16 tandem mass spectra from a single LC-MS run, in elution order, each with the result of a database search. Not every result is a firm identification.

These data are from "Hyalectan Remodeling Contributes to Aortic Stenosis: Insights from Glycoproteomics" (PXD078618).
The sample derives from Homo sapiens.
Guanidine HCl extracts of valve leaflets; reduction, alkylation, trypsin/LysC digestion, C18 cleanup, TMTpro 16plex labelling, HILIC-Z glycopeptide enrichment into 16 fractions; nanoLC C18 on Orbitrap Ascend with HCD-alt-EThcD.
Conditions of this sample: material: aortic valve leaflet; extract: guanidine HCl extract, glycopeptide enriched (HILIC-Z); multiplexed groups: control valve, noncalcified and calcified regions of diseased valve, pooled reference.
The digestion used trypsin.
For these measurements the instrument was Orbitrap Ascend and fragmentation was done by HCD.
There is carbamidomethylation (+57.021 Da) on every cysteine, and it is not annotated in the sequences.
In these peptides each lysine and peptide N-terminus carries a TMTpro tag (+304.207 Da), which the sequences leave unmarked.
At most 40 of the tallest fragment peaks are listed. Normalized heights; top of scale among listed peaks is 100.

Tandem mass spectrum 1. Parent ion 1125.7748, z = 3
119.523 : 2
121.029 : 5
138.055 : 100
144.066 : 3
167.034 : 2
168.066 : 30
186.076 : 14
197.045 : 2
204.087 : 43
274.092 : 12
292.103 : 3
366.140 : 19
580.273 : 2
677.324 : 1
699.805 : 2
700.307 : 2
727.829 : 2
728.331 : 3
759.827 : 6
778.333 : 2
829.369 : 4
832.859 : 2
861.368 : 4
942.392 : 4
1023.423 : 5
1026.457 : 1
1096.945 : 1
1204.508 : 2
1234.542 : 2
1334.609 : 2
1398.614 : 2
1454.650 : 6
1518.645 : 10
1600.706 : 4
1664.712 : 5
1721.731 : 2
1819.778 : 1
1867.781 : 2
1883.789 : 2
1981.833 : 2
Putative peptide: no confident match

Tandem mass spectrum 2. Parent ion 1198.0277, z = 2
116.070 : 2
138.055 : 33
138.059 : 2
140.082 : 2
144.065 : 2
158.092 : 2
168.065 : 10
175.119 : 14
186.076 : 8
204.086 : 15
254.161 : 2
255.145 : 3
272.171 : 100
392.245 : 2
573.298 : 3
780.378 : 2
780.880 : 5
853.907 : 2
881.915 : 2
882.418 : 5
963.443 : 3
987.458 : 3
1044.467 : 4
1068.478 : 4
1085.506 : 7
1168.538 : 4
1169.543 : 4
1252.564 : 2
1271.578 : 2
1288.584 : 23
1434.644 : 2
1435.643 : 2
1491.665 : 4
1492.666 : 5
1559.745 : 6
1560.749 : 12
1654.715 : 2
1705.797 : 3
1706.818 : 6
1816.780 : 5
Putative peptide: SYN[Glycan:HexNAc2Hex3Fuc1]DSVDPR
Certainty: fairly high
Also possible: nothing close
Modified residues: an N-glycan of composition HexNAc2Hex3Fuc1 on N3 | Matched intensity: 69% | Order not fixed by the main ion series: Y2-D4, S5-D7
Peak annotations:
| m/z | ion |
|---|---|
| 138.06 | ox HexNAc fragment |
| 144.07 | ox HexNAc fragment |
| 158.09 | y1-NH3 |
| 168.07 | ox HexNAc-2H2O |
| 175.12 | y1 |
| 186.08 | ox HexNAc-H2O |
| 204.09 | ox HexNAc |
| 254.16 | y2-H2O |
| 255.15 | y2-NH3 |
| 272.17 | y2 |
| 392.25 | b1 |
| 573.30 | y5 |
| 780.38 | Y1^2 |
| 881.92 | Y2^2 |
| 1068.48 | b7-NH3 |
| 1085.51 | b7 |
| 1559.75 | Y1 |
| 1705.80 | Y1+Fuc |

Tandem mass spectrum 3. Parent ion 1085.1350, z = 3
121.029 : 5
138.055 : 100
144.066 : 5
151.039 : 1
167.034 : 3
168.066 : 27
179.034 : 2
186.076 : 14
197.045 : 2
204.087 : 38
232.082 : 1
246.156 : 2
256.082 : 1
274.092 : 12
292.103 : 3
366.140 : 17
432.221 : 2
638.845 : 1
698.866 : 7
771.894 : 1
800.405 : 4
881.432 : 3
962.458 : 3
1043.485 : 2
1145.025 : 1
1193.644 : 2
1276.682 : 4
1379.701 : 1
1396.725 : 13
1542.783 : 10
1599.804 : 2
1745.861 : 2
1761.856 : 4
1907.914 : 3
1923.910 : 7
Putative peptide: N[Glycan:HexNAc4Hex5Fuc1NeuAc1]ITEGEAR
Certainty: fairly high
Also possible: nothing close
Modified residues: an N-glycan of composition HexNAc4Hex5Fuc1NeuAc1 on N1 | Matched intensity: 91% | Order not fixed by the main ion series: N1-E4, G5-E6, A7-R8
Peak annotations:
| m/z | ion |
|---|---|
| 138.06 | ox HexNAc fragment |
| 144.07 | ox HexNAc fragment |
| 168.07 | ox HexNAc-2H2O |
| 186.08 | ox HexNAc-H2O |
| 204.09 | ox HexNAc |
| 246.16 | y2 |
| 274.09 | ox NeuAc-H2O |
| 292.10 | ox NeuAc |
| 366.14 | ox HexHexNAc |
| 432.22 | y4 |
| 698.87 | Y1^2 |
| 771.89 | Y1+Fuc^2 |
| 800.41 | Y2^2 |
| 881.43 | Y3^2 |
| 962.46 | Y4^2 |
| 1043.49 | Y5^2 |
| 1193.64 | Y0 |
| 1396.73 | Y1 |
| 1542.78 | Y1+Fuc |
| 1599.80 | Y2 |
| 1745.86 | Y2+Fuc |
| 1761.86 | Y3 |
| 1923.91 | Y4 |

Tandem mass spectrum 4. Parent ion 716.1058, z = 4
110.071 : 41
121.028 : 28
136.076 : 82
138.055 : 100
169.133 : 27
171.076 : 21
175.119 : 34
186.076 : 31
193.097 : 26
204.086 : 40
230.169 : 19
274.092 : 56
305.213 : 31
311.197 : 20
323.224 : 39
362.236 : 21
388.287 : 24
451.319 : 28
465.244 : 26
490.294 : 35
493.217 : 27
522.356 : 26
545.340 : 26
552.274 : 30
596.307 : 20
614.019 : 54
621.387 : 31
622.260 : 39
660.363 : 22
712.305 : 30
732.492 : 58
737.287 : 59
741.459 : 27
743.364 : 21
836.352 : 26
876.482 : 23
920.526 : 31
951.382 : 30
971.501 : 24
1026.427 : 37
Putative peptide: EYSTVSHPIAK and O-linked sugar of composition HexNAc2Hex2NeuAc1 (+1021.360 Da), position not fixed by the fragments
Certainty: fairly high
Also possible: nothing close
Peak annotations:
| m/z | ion |
|---|---|
| 110.07 | immonium H |
| 136.08 | immonium Y |
| 138.06 | ox HexNAc fragment |
| 186.08 | ox HexNAc-H2O |
| 204.09 | ox HexNAc |
| 274.09 | ox NeuAc-H2O |
| 305.21 | tag ion |
| 451.32 | y1 |
| 522.36 | y2 |
| 614.02 | Y0^3 |
| 732.49 | y4 |
| 920.53 | Y0^2 |
| 971.50 | b6 |

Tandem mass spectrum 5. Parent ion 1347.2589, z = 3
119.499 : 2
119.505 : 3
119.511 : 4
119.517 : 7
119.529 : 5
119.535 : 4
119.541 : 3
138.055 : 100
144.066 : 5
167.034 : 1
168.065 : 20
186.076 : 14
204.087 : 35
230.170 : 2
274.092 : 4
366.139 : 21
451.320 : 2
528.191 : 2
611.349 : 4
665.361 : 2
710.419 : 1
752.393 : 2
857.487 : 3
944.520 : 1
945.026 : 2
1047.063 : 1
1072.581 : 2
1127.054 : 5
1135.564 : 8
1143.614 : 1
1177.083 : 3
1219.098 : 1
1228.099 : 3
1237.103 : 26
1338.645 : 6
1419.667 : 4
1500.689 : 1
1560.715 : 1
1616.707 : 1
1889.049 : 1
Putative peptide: TCVSNCTASQFVCK, glycosylated (about 1769 Da of glycan, composition uncertain), taking the precursor as the M+1 isotope peak
Certainty: fairly high
Also possible: nothing close
Peak annotations:
| m/z | ion |
|---|---|
| 138.06 | ox HexNAc fragment |
| 144.07 | ox HexNAc fragment |
| 168.07 | ox HexNAc-2H2O |
| 186.08 | ox HexNAc-H2O |
| 204.09 | ox HexNAc |
| 366.14 | ox HexHexNAc |
| 451.32 | y1 |
| 528.19 | ox Hex2HexNAc |
| 611.35 | y2 |
| 665.36 | b3 |
| 710.42 | y3 |
| 752.39 | b4 |
| 857.49 | y4 |
| 1072.58 | y6 |
| 1135.56 | Y0^2 |
| 1143.61 | y7 |
| 1237.10 | Y1^2 |
| 1338.65 | Y2^2 |
| 1419.67 | Y3^2 |
| 1500.69 | Y4^2 |
| 1560.72 | b11 |

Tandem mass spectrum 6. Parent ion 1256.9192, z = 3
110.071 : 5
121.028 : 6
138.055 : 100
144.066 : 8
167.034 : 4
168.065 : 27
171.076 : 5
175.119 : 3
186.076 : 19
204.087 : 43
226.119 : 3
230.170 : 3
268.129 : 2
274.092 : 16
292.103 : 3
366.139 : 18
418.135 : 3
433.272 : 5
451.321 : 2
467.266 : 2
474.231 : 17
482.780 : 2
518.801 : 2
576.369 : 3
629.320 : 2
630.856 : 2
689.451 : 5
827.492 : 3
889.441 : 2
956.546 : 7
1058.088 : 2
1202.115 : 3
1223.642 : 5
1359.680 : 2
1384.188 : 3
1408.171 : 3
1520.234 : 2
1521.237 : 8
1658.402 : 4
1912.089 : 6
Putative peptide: LSAIPNDTAAK with an N-glycan of about 2060 Da, composition not settled
Certainty: fairly high
Also possible: nothing close
Peak annotations:
| m/z | ion |
|---|---|
| 138.06 | ox HexNAc fragment |
| 144.07 | ox HexNAc fragment |
| 168.07 | ox HexNAc-2H2O |
| 186.08 | ox HexNAc-H2O |
| 204.09 | ox HexNAc |
| 274.09 | ox NeuAc-H2O |
| 292.10 | ox NeuAc |
| 366.14 | ox HexHexNAc |
| 451.32 | y1 |
| 576.37 | b3 |
| 689.45 | b4 |
| 956.55 | Y1^2 |
| 1058.09 | Y2^2 |
| 1912.09 | Y1 |

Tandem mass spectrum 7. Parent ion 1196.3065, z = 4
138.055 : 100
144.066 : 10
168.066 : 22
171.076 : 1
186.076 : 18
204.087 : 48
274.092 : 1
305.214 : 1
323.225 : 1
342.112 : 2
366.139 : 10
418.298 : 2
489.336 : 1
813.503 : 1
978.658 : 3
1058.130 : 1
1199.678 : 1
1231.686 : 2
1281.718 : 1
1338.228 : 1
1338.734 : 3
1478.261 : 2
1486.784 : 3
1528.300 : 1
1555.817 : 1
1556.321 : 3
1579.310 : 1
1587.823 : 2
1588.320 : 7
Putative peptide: no peptide assigned

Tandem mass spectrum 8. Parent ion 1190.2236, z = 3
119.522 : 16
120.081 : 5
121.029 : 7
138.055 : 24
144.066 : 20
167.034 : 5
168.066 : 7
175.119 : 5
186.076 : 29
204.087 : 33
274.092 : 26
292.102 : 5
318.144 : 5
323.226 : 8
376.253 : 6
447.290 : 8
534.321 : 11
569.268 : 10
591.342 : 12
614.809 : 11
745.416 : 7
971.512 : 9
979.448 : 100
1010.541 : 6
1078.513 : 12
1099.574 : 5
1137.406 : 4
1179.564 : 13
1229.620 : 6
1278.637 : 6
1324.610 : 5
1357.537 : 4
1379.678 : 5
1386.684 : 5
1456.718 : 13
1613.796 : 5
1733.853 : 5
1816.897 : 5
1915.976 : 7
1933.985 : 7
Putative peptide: AASGPGPEQEASFTVTVPPSEGSSYR with O-linked sugar of composition HexNAc1Hex1NeuAc1 (+656.228 Da) (unlocalised)
Certainty: fairly high
Also possible: nothing close
Peak annotations:
| m/z | ion |
|---|---|
| 120.08 | immonium F |
| 138.06 | ox HexNAc fragment |
| 144.07 | ox HexNAc fragment |
| 168.07 | ox HexNAc-2H2O |
| 175.12 | y1 |
| 186.08 | ox HexNAc-H2O |
| 204.09 | ox HexNAc |
| 274.09 | ox NeuAc-H2O |
| 292.10 | ox NeuAc |
| 376.25 | b1 |
| 447.29 | b2 |
| 534.32 | b3 |
| 569.27 | y5 |
| 591.34 | b4 |
| 745.42 | b6 |
| 971.51 | b8 |
| 979.45 | y9 |
| 1078.51 | y10 |
| 1099.57 | b9 |
| 1179.56 | y11 |
| 1278.64 | y12 |
| 1379.68 | y13 |
| 1386.68 | b12 |
| 1456.72 | Y0^2 |
| 1613.80 | y15 |
| 1733.85 | b15 |
| 1816.90 | b16-H2O |
| 1915.98 | b17-H2O |
| 1933.99 | b17 |

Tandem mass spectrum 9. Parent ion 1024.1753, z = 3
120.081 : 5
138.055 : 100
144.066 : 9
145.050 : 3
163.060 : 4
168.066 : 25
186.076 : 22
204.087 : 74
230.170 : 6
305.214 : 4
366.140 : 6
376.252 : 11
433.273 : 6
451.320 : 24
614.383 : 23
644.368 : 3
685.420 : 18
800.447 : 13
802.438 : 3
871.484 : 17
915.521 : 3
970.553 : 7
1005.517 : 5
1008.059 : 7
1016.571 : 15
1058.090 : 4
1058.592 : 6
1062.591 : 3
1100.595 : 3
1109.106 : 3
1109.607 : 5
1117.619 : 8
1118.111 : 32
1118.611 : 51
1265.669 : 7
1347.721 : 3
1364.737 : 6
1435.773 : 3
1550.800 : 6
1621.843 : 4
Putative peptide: AGPNGTLFVADAYK plus an N-glycan near 1038 Da; its composition is open
Certainty: fairly high
Also possible: nothing close
Peak annotations:
| m/z | ion |
|---|---|
| 120.08 | immonium F |
| 138.06 | ox HexNAc fragment |
| 144.07 | ox HexNAc fragment |
| 168.07 | ox HexNAc-2H2O |
| 186.08 | ox HexNAc-H2O |
| 204.09 | ox HexNAc |
| 305.21 | tag ion |
| 366.14 | ox HexHexNAc |
| 376.25 | b1 |
| 433.27 | b2 |
| 451.32 | y1 |
| 614.38 | y2 |
| 644.37 | b4 |
| 685.42 | y3 |
| 800.45 | y4 |
| 802.44 | b6 |
| 871.48 | y5 |
| 915.52 | b7 |
| 970.55 | y6 |
| 1016.57 | Y0^2 |
| 1062.59 | b8 |
| 1100.60 | y7-NH3 |
| 1117.62 | y7 |
| 1118.11 | Y1^2 |
| 1118.61 | Y1^2 M+1 |
| 1347.72 | b11 |

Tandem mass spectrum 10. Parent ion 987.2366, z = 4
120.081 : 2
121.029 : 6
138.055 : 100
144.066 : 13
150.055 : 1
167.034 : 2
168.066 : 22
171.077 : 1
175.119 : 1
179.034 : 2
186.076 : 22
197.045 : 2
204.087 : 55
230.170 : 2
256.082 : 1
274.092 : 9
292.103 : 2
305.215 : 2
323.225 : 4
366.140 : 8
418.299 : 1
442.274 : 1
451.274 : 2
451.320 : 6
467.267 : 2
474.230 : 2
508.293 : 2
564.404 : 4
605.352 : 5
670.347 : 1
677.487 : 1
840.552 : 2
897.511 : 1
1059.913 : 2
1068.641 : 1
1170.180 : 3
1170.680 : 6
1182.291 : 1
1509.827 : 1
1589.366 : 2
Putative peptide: HVNEINATIYLLK with an N-glycan of about 1810 Da, composition not settled
Certainty: fairly high
Also possible: nothing close
Peak annotations:
| m/z | ion |
|---|---|
| 138.06 | ox HexNAc fragment |
| 144.07 | ox HexNAc fragment |
| 168.07 | ox HexNAc-2H2O |
| 186.08 | ox HexNAc-H2O |
| 204.09 | ox HexNAc |
| 305.22 | tag ion |
| 366.14 | ox HexHexNAc |
| 442.27 | b1 |
| 451.32 | y1 |
| 564.40 | y2 |
| 677.49 | y3 |
| 840.55 | y4 |
| 897.51 | b5 |
| 1068.64 | Y0^2 |
| 1170.18 | Y1^2 |
| 1170.68 | Y1^2 M+1 |

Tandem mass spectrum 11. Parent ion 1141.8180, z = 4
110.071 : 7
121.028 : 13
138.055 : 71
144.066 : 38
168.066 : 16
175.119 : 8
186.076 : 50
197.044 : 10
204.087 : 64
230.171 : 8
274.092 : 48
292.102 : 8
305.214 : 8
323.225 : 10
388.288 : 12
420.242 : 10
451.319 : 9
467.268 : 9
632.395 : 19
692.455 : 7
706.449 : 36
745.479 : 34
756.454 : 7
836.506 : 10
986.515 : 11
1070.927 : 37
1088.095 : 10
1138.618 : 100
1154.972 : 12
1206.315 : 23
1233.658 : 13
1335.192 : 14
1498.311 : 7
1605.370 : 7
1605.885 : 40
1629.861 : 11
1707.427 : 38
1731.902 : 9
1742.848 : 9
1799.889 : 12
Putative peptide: unknown

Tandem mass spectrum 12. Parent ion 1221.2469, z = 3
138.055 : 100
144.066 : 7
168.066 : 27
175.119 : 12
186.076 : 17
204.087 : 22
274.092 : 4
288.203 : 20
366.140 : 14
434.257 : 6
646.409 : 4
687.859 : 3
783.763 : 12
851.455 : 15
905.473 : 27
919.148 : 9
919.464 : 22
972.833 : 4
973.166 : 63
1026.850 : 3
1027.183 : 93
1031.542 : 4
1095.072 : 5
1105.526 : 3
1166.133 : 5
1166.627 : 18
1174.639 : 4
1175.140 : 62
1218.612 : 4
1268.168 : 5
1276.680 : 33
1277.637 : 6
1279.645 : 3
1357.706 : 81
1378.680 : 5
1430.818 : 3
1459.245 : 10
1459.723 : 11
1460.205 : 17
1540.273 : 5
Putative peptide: EIVIS[Glycan:O-HexNAc2Hex2NeuAc2]ERLGEPNYGAEIR
Certainty: fairly high
Also possible: nothing close
Modified residues: O-linked sugar of composition HexNAc2Hex2NeuAc2 on S5 | Matched intensity: 51% | Order not fixed by the main ion series: I2-V3, I4-E6, G9-E10, P11-E16
Peak annotations:
| m/z | ion |
|---|---|
| 138.06 | ox HexNAc fragment |
| 144.07 | ox HexNAc fragment |
| 168.07 | ox HexNAc-2H2O |
| 175.12 | y1 |
| 186.08 | ox HexNAc-H2O |
| 204.09 | ox HexNAc |
| 274.09 | ox NeuAc-H2O |
| 288.20 | y2 |
| 366.14 | ox HexHexNAc |
| 434.26 | b1 |
| 646.41 | b3 |
| 687.86 | y12^2 |
| 783.76 | Y0^3 |
| 851.46 | Y1^3 |
| 919.46 | y8 |
| 1031.54 | b16^2 |
| 1105.53 | y10 |
| 1175.14 | Y0^2 |
| 1218.61 | y11 |
| 1276.68 | Y1^2 |
| 1430.82 | b10 |

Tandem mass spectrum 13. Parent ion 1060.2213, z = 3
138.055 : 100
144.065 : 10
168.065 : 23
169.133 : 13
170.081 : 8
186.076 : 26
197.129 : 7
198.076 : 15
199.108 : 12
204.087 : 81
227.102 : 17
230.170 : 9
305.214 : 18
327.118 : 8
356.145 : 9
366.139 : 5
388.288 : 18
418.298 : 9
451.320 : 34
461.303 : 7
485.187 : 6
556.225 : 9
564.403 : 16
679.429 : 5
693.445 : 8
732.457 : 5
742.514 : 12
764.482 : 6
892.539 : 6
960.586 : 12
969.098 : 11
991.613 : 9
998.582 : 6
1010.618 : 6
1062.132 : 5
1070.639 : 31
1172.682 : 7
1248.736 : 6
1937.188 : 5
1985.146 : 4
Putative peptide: ISNLTIVQAEIK with an N-glycan of about 1241 Da, composition not settled
Certainty: fairly high
Also possible: nothing close
Peak annotations:
| m/z | ion |
|---|---|
| 138.06 | ox HexNAc fragment |
| 144.07 | ox HexNAc fragment |
| 168.07 | ox HexNAc-2H2O |
| 186.08 | ox HexNAc-H2O |
| 204.09 | ox HexNAc |
| 305.21 | tag ion |
| 366.14 | ox HexHexNAc |
| 418.30 | b1 |
| 451.32 | y1 |
| 564.40 | y2 |
| 693.45 | y3 |
| 732.46 | b4 |
| 764.48 | y4 |
| 892.54 | y5 |
| 969.10 | Y0^2 |
| 991.61 | y6 |
| 1070.64 | Y1^2 |
| 1937.19 | Y0 |

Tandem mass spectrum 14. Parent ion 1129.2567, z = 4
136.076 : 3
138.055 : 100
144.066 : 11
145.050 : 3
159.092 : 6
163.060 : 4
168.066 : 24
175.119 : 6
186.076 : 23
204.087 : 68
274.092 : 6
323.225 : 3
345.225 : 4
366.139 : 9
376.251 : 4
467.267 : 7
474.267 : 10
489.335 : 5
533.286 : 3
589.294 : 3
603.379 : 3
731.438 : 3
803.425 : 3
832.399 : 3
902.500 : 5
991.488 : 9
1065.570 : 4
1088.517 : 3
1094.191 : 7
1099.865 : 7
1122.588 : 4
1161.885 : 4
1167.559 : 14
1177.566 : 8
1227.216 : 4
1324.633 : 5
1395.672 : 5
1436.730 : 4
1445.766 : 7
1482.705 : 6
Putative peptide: AINQGNYGWQAGNHSAFWGMTLDEGIR carrying about 1216 Da of N-glycan of unsettled composition
Certainty: fairly high
Also possible: nothing close
Peak annotations:
| m/z | ion |
|---|---|
| 136.08 | immonium Y |
| 138.06 | ox HexNAc fragment |
| 144.07 | ox HexNAc fragment |
| 159.09 | immonium W |
| 168.07 | ox HexNAc-2H2O |
| 175.12 | y1 |
| 186.08 | ox HexNAc-H2O |
| 204.09 | ox HexNAc |
| 345.23 | y3 |
| 366.14 | ox HexHexNAc |
| 376.25 | b1 |
| 474.27 | y4 |
| 489.34 | b2 |
| 589.29 | y5 |
| 603.38 | b3 |
| 731.44 | b4 |
| 803.43 | y7 |
| 902.50 | b6 |
| 991.49 | y9 |
| 1065.57 | b7 |
| 1099.87 | Y0^3 |
| 1122.59 | b8 |
| 1167.56 | Y1^3 |
| 1177.57 | y10 |
| 1324.63 | y11 |
| 1395.67 | y12 |
| 1436.73 | b10 |
| 1482.71 | y13 |

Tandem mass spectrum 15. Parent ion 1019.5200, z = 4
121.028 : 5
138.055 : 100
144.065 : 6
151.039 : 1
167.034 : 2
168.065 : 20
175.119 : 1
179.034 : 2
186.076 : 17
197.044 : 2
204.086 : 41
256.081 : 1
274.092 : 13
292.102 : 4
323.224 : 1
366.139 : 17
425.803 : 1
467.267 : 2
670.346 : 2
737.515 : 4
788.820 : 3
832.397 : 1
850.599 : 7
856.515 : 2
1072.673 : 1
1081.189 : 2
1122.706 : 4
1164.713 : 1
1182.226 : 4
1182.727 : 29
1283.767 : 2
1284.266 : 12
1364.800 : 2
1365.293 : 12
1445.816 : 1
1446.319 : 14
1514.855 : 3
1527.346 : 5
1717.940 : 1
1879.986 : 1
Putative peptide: KLPPGLLAN[Glycan:HexNAc4Hex5NeuAc1]FTLLR
Certainty: fairly high
Also possible: nothing close
Modified residues: an N-glycan of composition HexNAc4Hex5NeuAc1 on N9 | Matched intensity: 89% | Order not fixed by the main ion series: P3-L13
Peak annotations:
| m/z | ion |
|---|---|
| 138.06 | ox HexNAc fragment |
| 144.07 | ox HexNAc fragment |
| 168.07 | ox HexNAc-2H2O |
| 175.12 | y1 |
| 186.08 | ox HexNAc-H2O |
| 204.09 | ox HexNAc |
| 274.09 | ox NeuAc-H2O |
| 292.10 | ox NeuAc |
| 366.14 | ox HexHexNAc |
| 425.80 | b2^2 |
| 737.52 | b1 |
| 788.82 | Y1^3 |
| 850.60 | b2 |
| 856.52 | Y2^3 |
| 1081.19 | Y0^2 |
| 1182.73 | Y1^2 |
| 1284.27 | Y2^2 |
| 1365.29 | Y3^2 |
| 1446.32 | Y4^2 |
| 1527.35 | Y5^2 |

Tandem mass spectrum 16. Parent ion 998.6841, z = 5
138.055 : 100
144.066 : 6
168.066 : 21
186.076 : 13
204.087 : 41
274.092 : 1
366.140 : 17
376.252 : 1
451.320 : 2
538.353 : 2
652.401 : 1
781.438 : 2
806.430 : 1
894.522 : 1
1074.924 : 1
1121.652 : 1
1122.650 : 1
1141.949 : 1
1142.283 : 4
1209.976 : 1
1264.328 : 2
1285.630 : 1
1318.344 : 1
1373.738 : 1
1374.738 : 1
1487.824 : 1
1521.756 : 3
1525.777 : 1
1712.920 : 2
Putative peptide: unassigned